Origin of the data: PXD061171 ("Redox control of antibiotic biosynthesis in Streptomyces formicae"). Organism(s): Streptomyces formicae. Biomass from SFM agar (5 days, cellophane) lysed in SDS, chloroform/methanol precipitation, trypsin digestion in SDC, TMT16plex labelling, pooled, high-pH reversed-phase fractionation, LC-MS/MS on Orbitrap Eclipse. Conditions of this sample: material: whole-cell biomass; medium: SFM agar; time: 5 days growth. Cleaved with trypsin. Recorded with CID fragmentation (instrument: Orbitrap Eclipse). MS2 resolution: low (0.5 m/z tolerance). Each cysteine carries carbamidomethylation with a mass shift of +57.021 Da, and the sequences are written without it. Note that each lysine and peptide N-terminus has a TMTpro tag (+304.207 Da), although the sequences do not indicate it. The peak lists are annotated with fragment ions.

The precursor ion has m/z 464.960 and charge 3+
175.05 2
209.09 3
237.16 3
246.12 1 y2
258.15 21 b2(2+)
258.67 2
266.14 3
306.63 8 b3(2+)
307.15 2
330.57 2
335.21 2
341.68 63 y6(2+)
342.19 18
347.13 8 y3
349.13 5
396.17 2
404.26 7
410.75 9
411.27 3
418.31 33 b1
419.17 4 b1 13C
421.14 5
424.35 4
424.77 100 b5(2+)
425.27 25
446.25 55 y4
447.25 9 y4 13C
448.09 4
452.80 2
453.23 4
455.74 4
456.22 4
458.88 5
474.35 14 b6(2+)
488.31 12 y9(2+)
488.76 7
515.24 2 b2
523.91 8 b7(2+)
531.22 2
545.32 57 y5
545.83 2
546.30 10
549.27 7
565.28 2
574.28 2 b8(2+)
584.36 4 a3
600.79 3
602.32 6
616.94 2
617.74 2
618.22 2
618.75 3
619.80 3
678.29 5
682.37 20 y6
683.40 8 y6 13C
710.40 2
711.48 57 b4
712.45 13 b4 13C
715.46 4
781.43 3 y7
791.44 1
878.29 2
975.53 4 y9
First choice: LPPVHVVTAR - 0.99
PTMs: only the fixed ones
Chemical formula: C58[13C]7H110N16[15N]2O15
Share of listed intensity explained: 73%
Cleavages seen: 8 of 9
Source protein: Ribosomal RNA small subunit methyltransferase G (rsmG, A0ABY3WXF0)
Position in protein: 133-142
Taxon: Streptomyces formicae
Residues the ladder does not order: A9-R10